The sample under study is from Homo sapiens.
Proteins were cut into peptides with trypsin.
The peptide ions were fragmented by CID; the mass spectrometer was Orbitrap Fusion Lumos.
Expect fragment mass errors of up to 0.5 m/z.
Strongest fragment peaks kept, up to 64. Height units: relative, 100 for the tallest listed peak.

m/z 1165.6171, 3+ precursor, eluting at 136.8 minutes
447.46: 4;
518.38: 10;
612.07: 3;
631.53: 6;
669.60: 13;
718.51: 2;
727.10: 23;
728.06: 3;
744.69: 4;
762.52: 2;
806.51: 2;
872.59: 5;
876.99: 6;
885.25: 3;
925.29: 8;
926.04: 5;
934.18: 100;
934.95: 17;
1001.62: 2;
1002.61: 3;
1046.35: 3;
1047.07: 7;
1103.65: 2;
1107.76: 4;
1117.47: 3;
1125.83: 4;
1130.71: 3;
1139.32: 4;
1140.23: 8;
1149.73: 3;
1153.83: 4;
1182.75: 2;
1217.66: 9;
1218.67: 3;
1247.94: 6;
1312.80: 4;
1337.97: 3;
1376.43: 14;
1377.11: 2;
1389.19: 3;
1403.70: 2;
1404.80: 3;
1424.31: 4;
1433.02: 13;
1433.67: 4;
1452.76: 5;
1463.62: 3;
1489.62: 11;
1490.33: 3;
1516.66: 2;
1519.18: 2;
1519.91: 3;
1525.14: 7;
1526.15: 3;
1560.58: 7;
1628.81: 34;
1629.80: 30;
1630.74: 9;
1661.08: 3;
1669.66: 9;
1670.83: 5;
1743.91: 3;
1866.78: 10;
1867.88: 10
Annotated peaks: 518.38 [y3 +AAK[+229.1629]] | 631.53 [y4 +I] | 872.59 [y6 +QL] | 1001.62 [y7 +E] | 1217.66 [y9 +SE] | 1403.70 [y10 +W] | 1628.81 [y12 +PQ] | 1743.91 [y13 +D] | 1389.19 [y20++] | 1519.18 [y22++ +LF] | 718.51 [b4] | 669.60 [b7++ +FK[+229.1629]D] | 1452.76 [b8 +D] | 727.10 [b8++] | 762.52 [b9++ +A] | 1866.78 [b12 +NND] | 934.18 [b12++] | 1376.43 [b19++] | 1433.02 [b20++ +L] | 1489.62 [b21++ +I] | 1218.67 [y9 isotope] | 1629.80 [y12 isotope] | 1867.88 [b12 isotope]
Peptide call: [+229.1629]-VELFFK[+229.1629]DDANNDPQWSEEQLIAAK[+229.1629] (secure)
Molecular formula: C150[13C]12H247N34[15N]3O48 | Mass error: -1.2 ppm | Explained intensity: 63% | Organism: Homo sapiens